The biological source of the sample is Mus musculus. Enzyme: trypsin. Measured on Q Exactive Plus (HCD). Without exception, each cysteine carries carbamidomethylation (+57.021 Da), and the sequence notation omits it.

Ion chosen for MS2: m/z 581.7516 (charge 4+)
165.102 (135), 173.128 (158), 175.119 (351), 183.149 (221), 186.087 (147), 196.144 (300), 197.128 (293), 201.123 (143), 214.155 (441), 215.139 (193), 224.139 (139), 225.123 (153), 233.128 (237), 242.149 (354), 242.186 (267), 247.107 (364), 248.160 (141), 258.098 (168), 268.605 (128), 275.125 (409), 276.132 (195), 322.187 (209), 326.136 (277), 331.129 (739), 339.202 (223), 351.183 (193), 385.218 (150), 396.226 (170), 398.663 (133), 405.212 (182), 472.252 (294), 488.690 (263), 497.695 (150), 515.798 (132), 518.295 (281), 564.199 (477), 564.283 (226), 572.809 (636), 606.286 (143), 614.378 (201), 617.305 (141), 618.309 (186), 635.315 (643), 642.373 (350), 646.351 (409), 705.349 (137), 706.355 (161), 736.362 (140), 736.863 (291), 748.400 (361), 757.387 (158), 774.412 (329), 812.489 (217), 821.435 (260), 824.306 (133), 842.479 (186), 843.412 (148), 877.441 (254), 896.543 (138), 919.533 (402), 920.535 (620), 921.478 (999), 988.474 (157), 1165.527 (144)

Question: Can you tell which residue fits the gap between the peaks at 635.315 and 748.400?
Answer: The gap equals 113.085 and corresponds to leucine or isoleucine (L/I), which has a residue mass of 113.084.

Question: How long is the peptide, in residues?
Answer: Its length is 18 residues.

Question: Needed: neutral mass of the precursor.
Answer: Taking the proton mass 1.00728 off the m/z and then multiplying by 4 gives 2322.977 Da.

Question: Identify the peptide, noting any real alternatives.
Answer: HHCEPYTSFCQEIYSHTK
Probability: 99%

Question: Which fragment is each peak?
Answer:
248.16 → y2
275.13 → b2
331.13 → b5++
385.22 → y3
472.25 → y4
497.70 → b8-H2O++
564.20 → b4
617.31 → y5-H2O
635.32 → y5
748.40 → y6
824.31 → b6
877.44 → y7
988.47 → y8-NH3
1165.53 → y9

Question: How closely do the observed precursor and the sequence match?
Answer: The calculated value is m/z 581.7519, and the resulting error is -0.6 ppm.

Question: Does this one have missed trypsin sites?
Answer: None present.